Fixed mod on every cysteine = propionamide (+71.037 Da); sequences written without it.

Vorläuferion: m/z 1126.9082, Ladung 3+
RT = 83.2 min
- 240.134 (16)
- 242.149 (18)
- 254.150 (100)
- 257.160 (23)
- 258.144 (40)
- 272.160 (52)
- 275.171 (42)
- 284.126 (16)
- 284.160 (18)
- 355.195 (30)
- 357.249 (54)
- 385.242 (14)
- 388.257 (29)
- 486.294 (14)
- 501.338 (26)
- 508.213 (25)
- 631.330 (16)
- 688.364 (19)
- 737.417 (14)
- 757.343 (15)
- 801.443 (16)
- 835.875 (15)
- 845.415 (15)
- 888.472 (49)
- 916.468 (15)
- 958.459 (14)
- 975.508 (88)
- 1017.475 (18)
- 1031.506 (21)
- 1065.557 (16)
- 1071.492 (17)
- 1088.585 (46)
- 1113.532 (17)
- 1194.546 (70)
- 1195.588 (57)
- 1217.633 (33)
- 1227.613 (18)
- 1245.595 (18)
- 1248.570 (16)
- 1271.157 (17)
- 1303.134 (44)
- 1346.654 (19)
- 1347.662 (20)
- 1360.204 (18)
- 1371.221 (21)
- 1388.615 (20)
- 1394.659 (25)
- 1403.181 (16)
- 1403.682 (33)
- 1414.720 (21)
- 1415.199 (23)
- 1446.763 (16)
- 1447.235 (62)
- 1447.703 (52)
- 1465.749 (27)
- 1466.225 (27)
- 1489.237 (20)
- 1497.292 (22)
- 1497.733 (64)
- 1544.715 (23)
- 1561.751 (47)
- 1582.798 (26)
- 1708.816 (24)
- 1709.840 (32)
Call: LTGLTSSISEM(ox)ILGHLFSQEELSGNSELIQK via the M+1 peak
Certainty: 80%
Measured neutral mass: 3377.703 Da (M+1 peak)
Labelled peaks:
- 240.134 (16) [?]
- 242.149 (18) [?]
- 254.150 (100) [b3-18]
- 257.160 (23) [y2-18]
- 258.144 (40) [y2-17]
- 272.160 (52) [b3]
- 275.171 (42) [y2]
- 284.126 (16) [?]
- 284.160 (18) [?]
- 355.195 (30) [?]
- 357.249 (54) [a4]
- 385.242 (14) [b4]
- 388.257 (29) [y3]
- 486.294 (14) [b5]
- 501.338 (26) [y4]
- 508.213 (25) [?]
- 631.330 (16) [?]
- 688.364 (19) [?]
- 737.417 (14) [?]
- 757.343 (15) [?]
- 801.443 (16) [?]
- 835.875 (15) [?]
- 845.415 (15) [?]
- 888.472 (49) [y8]
- 916.468 (15) [?]
- 958.459 (14) [?]
- 975.508 (88) [y9]
- 1017.475 (18) [?]
- 1031.506 (21) [?]
- 1065.557 (16) [?]
- 1071.492 (17) [?]
- 1088.585 (46) [y10]
- 1113.532 (17) [?]
- 1194.546 (70) [?]
- 1195.588 (57) [?]
- 1217.633 (33) [y11]
- 1227.613 (18) [?]
- 1245.595 (18) [b23^2]
- 1248.570 (16) [?]
- 1271.157 (17) [?]
- 1303.134 (44) [y23^2]
- 1346.654 (19) [y12]
- 1347.662 (20) [y12 13C]
- 1360.204 (18) [?]
- 1371.221 (21) [?]
- 1388.615 (20) [?]
- 1394.659 (25) [y25-17^2]
- 1403.181 (16) [y25^2]
- 1403.682 (33) [y25^2 13C]
- 1414.720 (21) [?]
- 1415.199 (23) [?]
- 1446.763 (16) [?]
- 1447.235 (62) [?]
- 1447.703 (52) [?]
- 1465.749 (27) [?]
- 1466.225 (27) [?]
- 1489.237 (20) [?]
- 1497.292 (22) [?]
- 1497.733 (64) [?]
- 1544.715 (23) [y14-17]
- 1561.751 (47) [y14]
- 1582.798 (26) [?]
- 1708.816 (24) [y15]
- 1709.840 (32) [?]

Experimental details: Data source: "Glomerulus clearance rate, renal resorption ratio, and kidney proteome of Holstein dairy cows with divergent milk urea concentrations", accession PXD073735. The specimen is from Bos taurus. Experimental condition: strain: German Holstein; material: kidney cortex and medulla; medium: total mixed ration, 15% crude protein. Digestion enzyme: trypsin. The peptides were measured on Q Exactive HF.